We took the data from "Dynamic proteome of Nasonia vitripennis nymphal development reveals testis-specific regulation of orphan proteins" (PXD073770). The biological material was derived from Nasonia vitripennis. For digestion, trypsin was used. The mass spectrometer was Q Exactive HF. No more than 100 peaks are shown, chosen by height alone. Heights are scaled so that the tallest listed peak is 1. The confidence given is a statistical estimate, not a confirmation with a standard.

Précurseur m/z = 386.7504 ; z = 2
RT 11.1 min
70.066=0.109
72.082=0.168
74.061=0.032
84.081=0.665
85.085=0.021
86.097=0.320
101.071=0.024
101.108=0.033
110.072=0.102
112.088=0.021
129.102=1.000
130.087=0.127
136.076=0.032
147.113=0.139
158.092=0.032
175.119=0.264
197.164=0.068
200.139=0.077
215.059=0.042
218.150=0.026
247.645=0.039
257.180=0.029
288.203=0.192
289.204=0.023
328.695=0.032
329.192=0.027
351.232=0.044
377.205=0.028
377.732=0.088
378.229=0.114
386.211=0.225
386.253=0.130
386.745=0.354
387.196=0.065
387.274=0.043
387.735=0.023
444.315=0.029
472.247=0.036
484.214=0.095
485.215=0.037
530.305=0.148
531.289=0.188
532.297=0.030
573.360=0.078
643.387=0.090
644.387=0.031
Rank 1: AKEILAK (85%)
Formula: C35H65N9O10
Precursor error: +1.0 ppm
Intensity explained: 46%
Bond coverage: 5 of 6
Interpreted peaks: 147.113 = y1; 218.150 = y2; 444.315 = y4; 573.360 = y5; 351.232 = y6^2; 200.139 = b2; 129.102 = y1-18; 130.087 = y1-17; 84.081 = imm(K-17); 86.097 = imm(L/I); 101.108 = imm(K); 85.085 = imm(K-17) iso1